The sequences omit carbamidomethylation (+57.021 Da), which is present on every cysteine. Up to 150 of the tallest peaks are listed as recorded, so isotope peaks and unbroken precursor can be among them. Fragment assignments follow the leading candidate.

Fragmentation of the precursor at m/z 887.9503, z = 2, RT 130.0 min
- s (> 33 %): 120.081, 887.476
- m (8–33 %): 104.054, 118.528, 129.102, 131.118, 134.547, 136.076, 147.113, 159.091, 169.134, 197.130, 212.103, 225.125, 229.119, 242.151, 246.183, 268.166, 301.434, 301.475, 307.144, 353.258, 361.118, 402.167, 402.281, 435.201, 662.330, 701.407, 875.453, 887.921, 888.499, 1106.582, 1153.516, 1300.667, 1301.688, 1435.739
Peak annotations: {"147.113": "y1 +K", "307.144": "y2 +C", "435.201": "y4 +GA", "662.330": "y6 +NI", "1153.516": "y10", "242.151": "b2 +LQ", "129.102": "y1-H2O", "225.125": "b2-NH3", "268.166": "internal PVA", "104.054": "immonium M"}
Suggested sequence: LQPVALSCMLNIGACK (90%)
Modifications: only the fixed ones | Monoisotopic mass: 1773.8940 Da | Matched intensity: 25% | Bond coverage: 6 of 15 | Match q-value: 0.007 | Order taken from the database: L1-Q2, P3-L6, S7-L10, N11-I12, G13-A14

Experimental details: organism=Sus scrofa domesticus. Digestion enzyme: trypsin. MS/MS on Q Exactive HF, fragmentation by HCD.